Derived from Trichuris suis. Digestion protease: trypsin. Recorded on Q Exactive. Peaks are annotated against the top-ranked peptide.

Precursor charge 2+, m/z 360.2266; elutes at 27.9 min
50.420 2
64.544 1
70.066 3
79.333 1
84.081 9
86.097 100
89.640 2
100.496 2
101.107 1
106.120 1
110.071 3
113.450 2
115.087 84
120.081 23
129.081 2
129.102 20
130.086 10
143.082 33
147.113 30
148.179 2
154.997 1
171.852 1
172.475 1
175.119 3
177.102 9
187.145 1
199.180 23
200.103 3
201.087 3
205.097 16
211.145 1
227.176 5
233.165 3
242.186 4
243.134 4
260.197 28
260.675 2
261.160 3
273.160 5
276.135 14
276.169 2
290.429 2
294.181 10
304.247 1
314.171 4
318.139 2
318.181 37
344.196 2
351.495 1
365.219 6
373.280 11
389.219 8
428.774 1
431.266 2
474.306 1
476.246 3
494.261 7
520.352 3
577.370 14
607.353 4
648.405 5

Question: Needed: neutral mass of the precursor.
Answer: 718.439 Da, found by subtracting 1.00728 from the m/z and multiplying the difference by 2.

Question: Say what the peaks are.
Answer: [(147.113, "y1"), (260.197, "y2"), (373.280, "y3"), (520.352, "y4"), (260.675, "y4²⁺"), (577.370, "y5"), (648.405, "y6"), (143.082, "b2"), (200.103, "b3"), (129.102, "y1-H2O"), (130.086, "y1-NH3"), (242.186, "y2-H2O"), (115.087, "a2"), (177.102, "internal GF-CO"), (199.180, "internal LL-CO"), (205.097, "internal GF"), (227.176, "internal LL"), (233.165, "internal FL-CO"), (261.160, "internal FL"), (276.135, "internal AGF"), (318.181, "internal GFL"), (389.219, "internal AGFL"), (431.266, "internal GFLL"), (84.081, "Imm-K-NH3"), (86.097, "Imm-L/I"), (101.107, "Imm-K"), (120.081, "Imm-F")]

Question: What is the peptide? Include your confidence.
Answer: AAGFLLK 0.99